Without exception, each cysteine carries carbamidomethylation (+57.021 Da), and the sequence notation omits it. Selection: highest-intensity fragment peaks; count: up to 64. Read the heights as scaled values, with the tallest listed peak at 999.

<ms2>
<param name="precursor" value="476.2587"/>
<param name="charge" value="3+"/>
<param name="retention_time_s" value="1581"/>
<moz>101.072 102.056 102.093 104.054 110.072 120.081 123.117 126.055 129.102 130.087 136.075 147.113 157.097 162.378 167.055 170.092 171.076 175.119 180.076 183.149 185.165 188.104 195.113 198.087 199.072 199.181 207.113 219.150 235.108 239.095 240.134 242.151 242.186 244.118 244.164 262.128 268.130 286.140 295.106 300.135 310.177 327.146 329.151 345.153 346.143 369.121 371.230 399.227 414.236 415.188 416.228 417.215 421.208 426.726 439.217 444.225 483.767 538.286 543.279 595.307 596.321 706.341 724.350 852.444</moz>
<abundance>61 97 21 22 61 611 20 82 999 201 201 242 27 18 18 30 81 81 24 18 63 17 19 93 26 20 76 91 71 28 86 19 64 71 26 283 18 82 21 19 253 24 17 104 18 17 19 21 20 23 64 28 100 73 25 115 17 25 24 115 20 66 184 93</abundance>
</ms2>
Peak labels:
* 147.113 = y1
* 310.177 = y2
* 439.217 = y3
* 538.286 = y4
* 595.307 = y5
* 724.350 = y6
* 852.444 = y7
* 426.726 = y7^2
* 129.102 = y1-H2O
* 130.087 = y1-NH3
* 421.208 = y3-H2O
* 706.341 = y6-H2O
* 198.087 = b2-H2O
* 199.072 = b2-NH3
* 345.153 = b3-H2O
* 346.143 = b3-NH3
* 444.225 = b4-H2O
* 101.072 = a1
* 188.104 = a2
* 157.097 = GV internal
* 207.113 = SF-CO internal
* 235.108 = SF internal
* 242.186 = LK internal
* 268.130 = EGV-H2O internal
* 286.140 = EGV internal
* 371.230 = LKE internal
* 414.236 = KEGV internal
* 102.056 = imm. E
* 120.081 = imm. F
* 136.075 = imm. Y
Proposed peptide: QSFVLKEGVEYK [confident]
Mods: none; Elemental formula: C66H103N15O20; Calculated monoisotopic mass: 1425.7504 Da; Mass error: +2.7 ppm; Share of listed intensity explained: 73%; Measured neutral mass: 1425.754 Da; Residues whose order the peaks leave open: Q1-L5

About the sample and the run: This one is from Salmo salar. Conditions of this sample: material: skin mucus; time: 7 weeks of feeding. Enzymatic digestion was performed using trypsin. Fragment spectra were generated by HCD and measured on Q Exactive.